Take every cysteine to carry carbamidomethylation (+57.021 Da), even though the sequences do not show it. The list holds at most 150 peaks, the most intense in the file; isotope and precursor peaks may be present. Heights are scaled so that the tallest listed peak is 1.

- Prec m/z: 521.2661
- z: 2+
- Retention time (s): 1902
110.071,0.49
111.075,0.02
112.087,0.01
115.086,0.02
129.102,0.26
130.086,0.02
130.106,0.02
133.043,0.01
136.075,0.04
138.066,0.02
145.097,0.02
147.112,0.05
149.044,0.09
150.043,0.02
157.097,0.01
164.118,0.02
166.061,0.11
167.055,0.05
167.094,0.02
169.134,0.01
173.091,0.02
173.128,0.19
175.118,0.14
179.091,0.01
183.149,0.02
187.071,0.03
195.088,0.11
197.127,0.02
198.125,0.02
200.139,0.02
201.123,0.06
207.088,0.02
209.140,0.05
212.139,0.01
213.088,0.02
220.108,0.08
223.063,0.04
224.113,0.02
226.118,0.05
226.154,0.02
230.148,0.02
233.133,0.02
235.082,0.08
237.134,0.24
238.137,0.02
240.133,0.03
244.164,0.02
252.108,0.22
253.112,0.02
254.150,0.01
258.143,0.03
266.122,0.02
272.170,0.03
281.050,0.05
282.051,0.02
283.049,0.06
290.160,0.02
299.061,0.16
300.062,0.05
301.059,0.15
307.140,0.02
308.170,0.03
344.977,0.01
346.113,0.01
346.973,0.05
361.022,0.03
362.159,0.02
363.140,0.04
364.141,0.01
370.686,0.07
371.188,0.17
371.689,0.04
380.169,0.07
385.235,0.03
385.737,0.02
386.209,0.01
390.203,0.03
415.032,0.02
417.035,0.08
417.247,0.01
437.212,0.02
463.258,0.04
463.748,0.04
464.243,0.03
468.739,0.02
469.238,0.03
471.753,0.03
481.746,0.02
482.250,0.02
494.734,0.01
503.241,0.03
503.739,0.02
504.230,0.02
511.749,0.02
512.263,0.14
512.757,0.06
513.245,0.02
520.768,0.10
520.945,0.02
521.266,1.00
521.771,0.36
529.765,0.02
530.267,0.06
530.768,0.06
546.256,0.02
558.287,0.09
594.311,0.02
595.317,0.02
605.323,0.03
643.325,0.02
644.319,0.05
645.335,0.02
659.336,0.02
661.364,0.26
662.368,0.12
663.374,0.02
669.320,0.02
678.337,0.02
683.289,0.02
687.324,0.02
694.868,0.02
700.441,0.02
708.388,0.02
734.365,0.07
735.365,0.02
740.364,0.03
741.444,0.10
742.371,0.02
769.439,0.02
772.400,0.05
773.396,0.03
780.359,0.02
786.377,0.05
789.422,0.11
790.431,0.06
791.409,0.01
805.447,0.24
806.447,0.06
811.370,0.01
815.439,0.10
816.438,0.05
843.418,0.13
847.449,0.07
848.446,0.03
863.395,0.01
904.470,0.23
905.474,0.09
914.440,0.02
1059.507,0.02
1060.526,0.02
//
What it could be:
1. HGIESTLER | 0.99
Modifications: none; Molecular formula: C43H72N14O16; Matched intensity: 33%; Bonds covered: 6 of 8; Measured neutral mass: 1040.518 Da
Peak assignments: precursor²⁺ = 521.266; imm H = 110.071; precursor²⁺ 13C = 521.771; y8 = 904.470; y1 = 175.118; precursor-H2O²⁺ = 512.263; b2 = 195.088; y8 13C = 905.474; y6 = 734.365; y7 = 847.449; precursor-NH3²⁺ = 512.757; y5 = 605.323; b3 = 308.170; y7 13C = 848.446; imm H 13C = 111.075; y6 13C = 735.365; b3-H2O = 290.160; b4 = 437.212; a2 = 167.094; imm R-NH3 = 112.087; y3 = 417.247

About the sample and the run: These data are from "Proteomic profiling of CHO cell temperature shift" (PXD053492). Origin (species): Cricetulus griseus. The sample: strain: CHO-K1 (monoclonal antibody producing); material: cells; medium: SFM-II; treatment: temperature shift to 31 °C. The digestion used trypsin. Peptides were fragmented with HCD and the spectra were recorded on Orbitrap Eclipse.